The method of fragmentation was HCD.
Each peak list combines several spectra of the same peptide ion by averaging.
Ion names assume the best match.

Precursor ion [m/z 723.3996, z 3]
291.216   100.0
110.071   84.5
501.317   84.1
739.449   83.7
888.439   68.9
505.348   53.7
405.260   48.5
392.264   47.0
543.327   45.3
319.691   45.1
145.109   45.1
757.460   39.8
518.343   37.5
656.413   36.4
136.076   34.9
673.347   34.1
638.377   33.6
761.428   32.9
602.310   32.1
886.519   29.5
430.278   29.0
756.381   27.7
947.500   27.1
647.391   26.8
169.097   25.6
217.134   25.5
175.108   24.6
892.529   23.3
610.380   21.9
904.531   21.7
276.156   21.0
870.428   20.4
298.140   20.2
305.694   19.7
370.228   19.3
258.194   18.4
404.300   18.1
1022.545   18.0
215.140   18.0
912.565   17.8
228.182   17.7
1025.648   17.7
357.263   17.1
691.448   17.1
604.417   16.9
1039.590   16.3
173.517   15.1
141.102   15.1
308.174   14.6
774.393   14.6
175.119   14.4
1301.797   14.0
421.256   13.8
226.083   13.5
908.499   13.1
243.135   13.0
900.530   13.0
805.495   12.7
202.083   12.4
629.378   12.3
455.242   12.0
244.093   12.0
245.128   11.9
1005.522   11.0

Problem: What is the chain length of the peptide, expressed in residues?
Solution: The peptide is 16 residues long.

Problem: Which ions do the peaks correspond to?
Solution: y1 (291.216), y2 (405.260), y3 (518.343), y4 (647.391), y5 (761.428), y6 (908.499), y7 (1022.545), b1 (258.194), b2 (357.263), b4 (543.327), b5 (656.413), b6 (757.460), b7 (904.531), y3-NH3 (501.317), y4-H2O (629.378), y7-NH3 (1005.522), y15-NH3²⁺ (947.500), b6-H2O (739.449), b7-H2O (886.519), int LT (215.140), int EN-H2O (226.083), int EL (243.135), int EN (244.093), cleaved tag (145.109)

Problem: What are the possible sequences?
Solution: [+144.1021]-IVGELTFIENFNELNK[+144.1021], very high